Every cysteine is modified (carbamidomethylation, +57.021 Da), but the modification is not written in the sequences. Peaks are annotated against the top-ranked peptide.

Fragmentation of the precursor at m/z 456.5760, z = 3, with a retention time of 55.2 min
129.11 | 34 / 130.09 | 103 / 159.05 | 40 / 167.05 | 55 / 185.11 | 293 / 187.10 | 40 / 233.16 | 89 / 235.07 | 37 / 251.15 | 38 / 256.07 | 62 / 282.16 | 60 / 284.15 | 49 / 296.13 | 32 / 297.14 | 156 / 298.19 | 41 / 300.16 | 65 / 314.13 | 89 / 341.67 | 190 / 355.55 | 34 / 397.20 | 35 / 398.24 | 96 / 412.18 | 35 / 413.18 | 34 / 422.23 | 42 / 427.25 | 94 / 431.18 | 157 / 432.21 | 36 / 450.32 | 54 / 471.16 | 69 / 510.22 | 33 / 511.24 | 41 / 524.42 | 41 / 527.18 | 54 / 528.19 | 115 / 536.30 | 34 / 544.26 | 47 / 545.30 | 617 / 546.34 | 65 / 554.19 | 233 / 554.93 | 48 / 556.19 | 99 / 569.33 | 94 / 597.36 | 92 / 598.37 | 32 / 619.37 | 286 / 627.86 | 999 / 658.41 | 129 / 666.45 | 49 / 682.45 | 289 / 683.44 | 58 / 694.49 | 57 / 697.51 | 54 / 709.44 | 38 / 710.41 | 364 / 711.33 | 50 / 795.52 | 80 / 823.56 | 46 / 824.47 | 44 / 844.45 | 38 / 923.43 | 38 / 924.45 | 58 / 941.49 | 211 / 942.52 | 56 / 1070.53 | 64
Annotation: {"immonium W": 159.05, "y1": 185.11, "a2": 233.16, "y2-H2O": 282.16, "y2": 300.16, "b3": 427.25, "y3": 431.18, "y3 isotope": 432.21, "y7++": 471.16, "b4": 524.42, "y4-H2O": 527.18, "y4-NH3": 528.19, "y4": 545.30, "y4 isotope": 546.34, "y8++": 554.19, "y9++": 627.86, "y5": 658.41, "a5": 682.45, "b5": 710.41, "b5 isotope": 711.33, "b6": 823.56, "y6": 844.45, "y7-H2O": 923.43, "y7-NH3": 924.45, "y7": 941.49, "y7 isotope": 942.52}
First choice: LFR[Label:13C(6)15N(4)]PWLNMDR[Label:13C(6)15N(4)]
ID confidence: 99%
Also possible: none
Elemental formula: C50[13C]12H94N10[15N]8O14S
Monoisotopic mass: 1366.7083 Da
Cleavages seen: 9 of 9
Source protein: Branched-chain-amino-acid aminotransferase, mitochondrial (BCAT2, O15382)
Position in protein: 117-126
Order not shown by the fragments: none

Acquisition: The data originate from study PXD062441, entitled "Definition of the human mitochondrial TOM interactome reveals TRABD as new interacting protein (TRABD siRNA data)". The specimen is from Homo sapiens. Experimental condition: strain: HEK293 Flp-In T-REx; material: whole cell lysate; medium: SILAC DMEM high glucose with 10% dialyzed FBS; time: 72 h after siRNA transfection; silac mix: TRABD siRNA versus non-targeting siRNA. Protein cleavage by trypsin. Mass spectrometer: Orbitrap Ascend. Fragmentation method: HCD. Fragment m/z values are accurate only to about 0.5.